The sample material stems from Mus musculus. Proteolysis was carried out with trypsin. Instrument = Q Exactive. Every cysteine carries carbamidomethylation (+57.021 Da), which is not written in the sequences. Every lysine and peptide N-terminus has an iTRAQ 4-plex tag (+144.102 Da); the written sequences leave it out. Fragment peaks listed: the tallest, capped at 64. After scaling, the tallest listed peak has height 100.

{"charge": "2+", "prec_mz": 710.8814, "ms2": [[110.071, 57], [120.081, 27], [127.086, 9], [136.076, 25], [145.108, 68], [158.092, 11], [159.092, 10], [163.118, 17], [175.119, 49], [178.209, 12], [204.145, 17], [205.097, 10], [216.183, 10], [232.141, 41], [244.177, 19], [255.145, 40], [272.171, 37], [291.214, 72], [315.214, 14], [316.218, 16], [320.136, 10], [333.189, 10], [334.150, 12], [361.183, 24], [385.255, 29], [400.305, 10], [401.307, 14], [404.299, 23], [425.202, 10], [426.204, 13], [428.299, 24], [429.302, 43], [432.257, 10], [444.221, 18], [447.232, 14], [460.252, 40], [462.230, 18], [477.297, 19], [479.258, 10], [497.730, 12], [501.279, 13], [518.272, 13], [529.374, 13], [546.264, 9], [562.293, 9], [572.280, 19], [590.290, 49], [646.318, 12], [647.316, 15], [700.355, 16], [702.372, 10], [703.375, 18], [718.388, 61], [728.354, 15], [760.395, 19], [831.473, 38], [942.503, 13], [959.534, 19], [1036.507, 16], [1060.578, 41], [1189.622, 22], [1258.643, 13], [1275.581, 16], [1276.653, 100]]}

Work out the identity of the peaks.
| m/z | ion |
|---|---|
| 145.108 | whole tag |
| 718.388 | y6 |
| 175.119 | y1 |
| 590.290 | b4 |
| 232.141 | b1 |
| 1060.578 | y9 |
| 255.145 | y2-NH3 |
| 831.473 | y7 |
| 272.171 | y2 |
| 385.255 | y3 |
| 120.081 | immonium F |
| 361.183 | b2 |
| 1189.622 | y10 |
| 959.534 | y8 |
| 572.280 | b4-H2O |
| 760.395 | b6 |
| 462.230 | b3 |
| 444.221 | b3-H2O |
| 703.375 | b5 |
| 204.145 | a1 |
| 1036.507 | b8 |
| 942.503 | y8-NH3 |
| 158.092 | y1-NH3 |
| 205.097 | GF internal |
| 702.372 | p-NH3²⁺ |
| 333.189 | a2 |
| 562.293 | a4 |

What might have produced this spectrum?
#1 SETQIGFEIPR (99%)

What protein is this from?
Dynein axonemal intermediate chain 7 (Dnai7, Q6TDU8), residues 236 to 246.

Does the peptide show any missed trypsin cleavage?
No missed sites.

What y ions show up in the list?
y1, y2, y3, y6, y7, y8, y9 and y10.

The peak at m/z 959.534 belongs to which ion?
The signal at m/z 959.534 corresponds to y8, namely the last 8 residues (QIGFEIPR), charge 1+.